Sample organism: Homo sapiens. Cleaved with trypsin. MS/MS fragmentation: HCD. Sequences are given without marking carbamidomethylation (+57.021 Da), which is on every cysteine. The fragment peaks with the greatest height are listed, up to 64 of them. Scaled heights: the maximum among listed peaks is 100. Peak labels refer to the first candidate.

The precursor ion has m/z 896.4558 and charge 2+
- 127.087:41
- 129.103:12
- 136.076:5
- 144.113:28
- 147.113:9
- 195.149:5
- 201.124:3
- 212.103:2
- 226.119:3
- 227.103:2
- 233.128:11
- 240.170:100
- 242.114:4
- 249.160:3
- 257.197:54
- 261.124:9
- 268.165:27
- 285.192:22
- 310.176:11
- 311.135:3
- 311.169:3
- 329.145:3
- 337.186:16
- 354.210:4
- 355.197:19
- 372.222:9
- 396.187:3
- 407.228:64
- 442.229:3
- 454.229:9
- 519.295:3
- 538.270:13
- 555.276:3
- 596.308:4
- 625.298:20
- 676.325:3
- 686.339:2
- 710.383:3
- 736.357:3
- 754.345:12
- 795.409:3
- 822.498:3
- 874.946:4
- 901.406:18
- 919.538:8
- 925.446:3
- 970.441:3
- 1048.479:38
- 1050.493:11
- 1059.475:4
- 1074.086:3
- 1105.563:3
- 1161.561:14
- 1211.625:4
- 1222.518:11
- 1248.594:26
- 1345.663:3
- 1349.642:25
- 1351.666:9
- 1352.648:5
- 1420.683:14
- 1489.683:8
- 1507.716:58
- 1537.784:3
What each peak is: 407.228 y3; 1507.716 y13; 257.197 a2; 1048.479 y8; 144.113 a1; 268.165 b2-NH3; 1248.594 y10; 1349.642 y11; 285.192 b2; 625.298 y5; 355.197 b3-NH3; 901.406 y7; 1420.683 y12; 1161.561 y9; 538.270 y4; 129.103 y1-H2O; 754.345 y6; 310.176 y2; 233.128 internal PY-CO; 147.113 y1; 261.124 internal PY; 372.222 b3; 1489.683 y13-H2O; 136.076 imm(Y); 354.210 b3-H2O; 201.124 internal IS
Peptide call: [Carbamyl]-KISATSIFFESMPYK
Certainty: likely
Alternative assignments: K[Carbamyl]ISATSIFFESMPYK (long shot)
Precursor neutral mass: 1790.897 Da